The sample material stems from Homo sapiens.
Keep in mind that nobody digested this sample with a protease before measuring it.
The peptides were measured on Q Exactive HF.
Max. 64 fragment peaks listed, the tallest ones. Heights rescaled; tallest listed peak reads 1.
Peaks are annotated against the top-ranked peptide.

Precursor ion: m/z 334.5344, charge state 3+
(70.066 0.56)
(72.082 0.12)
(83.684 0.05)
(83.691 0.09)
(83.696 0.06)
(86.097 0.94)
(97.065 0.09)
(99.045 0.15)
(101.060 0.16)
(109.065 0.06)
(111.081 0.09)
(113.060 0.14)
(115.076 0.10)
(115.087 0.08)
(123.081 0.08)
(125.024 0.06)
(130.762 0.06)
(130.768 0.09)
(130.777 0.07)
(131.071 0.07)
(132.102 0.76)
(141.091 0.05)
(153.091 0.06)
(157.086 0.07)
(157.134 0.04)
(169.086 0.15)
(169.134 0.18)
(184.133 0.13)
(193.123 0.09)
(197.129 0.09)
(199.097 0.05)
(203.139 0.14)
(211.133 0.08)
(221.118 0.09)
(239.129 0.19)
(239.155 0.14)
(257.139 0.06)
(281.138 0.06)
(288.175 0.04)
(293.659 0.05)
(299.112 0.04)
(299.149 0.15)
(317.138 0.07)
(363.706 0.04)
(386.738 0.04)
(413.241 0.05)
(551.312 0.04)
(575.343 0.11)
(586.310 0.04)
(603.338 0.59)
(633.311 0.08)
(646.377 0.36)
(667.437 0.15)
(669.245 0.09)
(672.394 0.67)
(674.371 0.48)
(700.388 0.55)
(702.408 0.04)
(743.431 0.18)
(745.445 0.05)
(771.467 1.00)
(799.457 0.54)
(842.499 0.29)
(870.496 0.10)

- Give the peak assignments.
  m/z 132.10: y1
m/z 203.14: y2
m/z 603.34: b5
m/z 700.39: b6
m/z 799.46: b7
m/z 870.50: b8
m/z 586.31: b5-NH3
m/z 293.66: b5-NH3++
m/z 575.34: a5
m/z 672.39: a6
m/z 771.47: a7
m/z 842.50: a8
m/z 70.07: imm P
m/z 72.08: imm V
m/z 86.10: imm L/I

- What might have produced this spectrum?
  KRNGFPVAL (98%)

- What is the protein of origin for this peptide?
  Myeloperoxidase (MPO, P05164), residues 218 to 226.

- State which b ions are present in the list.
  b5, b6, b7 and b8.

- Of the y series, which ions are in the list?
  y1 and y2.